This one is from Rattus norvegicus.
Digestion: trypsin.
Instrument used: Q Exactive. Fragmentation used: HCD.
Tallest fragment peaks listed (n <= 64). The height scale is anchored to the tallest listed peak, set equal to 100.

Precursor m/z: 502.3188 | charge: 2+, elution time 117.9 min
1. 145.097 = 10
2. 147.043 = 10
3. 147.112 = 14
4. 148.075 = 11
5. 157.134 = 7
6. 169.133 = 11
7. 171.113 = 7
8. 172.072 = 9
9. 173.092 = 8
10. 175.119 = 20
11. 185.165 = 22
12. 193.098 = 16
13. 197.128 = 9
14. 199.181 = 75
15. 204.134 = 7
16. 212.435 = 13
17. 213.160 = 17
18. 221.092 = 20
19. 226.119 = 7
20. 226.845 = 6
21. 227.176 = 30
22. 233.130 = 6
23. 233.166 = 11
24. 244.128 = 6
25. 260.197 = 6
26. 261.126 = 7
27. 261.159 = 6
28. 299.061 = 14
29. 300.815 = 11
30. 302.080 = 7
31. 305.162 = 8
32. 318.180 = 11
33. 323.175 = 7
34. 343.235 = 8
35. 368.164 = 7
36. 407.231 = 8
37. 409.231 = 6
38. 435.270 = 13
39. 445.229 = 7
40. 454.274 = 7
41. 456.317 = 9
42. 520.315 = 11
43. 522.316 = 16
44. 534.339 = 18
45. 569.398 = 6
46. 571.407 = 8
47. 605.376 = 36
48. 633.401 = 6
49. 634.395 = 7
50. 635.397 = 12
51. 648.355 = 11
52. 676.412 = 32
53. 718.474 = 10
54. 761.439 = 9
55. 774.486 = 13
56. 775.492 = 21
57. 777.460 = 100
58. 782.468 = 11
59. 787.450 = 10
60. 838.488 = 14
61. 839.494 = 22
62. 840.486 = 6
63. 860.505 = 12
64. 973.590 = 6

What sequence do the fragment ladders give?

The 2+ precursor ion, m/z 502.3188, has neutral mass 1002.623 Da.

y ions: C-terminus first, starting mass water plus a proton (19.018):
y1 175.119: +156.101 = R
y3 435.270: +260.151 = a gap (could be F + L/I, in either order)
y4 534.339: +99.069 = V
y5 605.376: +71.037 = A
y6 676.412: +71.036 = A
y7 777.460: +101.048 = T
What remains between the final y ion and the whole peptide (MH+)? 226.17 = a gap consistent with L/I + L/I

These singly charged ions give only part of the sequence: [226.17]TAAV[260.151]R.

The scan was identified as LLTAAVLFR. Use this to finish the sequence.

226.17: LL, 226.168 by calculation
260.151: LF, 260.152 by calculation
The whole peptide comes to 1002.623 Da, against 1002.623 measured.

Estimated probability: 0.99
Fragment annotation:
m/z 175.12: y1+
m/z 199.18: a2+
m/z 226.12: internal TAA-H2O
m/z 227.18: b2+
m/z 244.13: internal TAA
m/z 305.16: y2-NH3+
m/z 435.27: y3+
m/z 534.34: y4+
m/z 605.38: y5+
m/z 676.41: y6+
m/z 777.46: y7+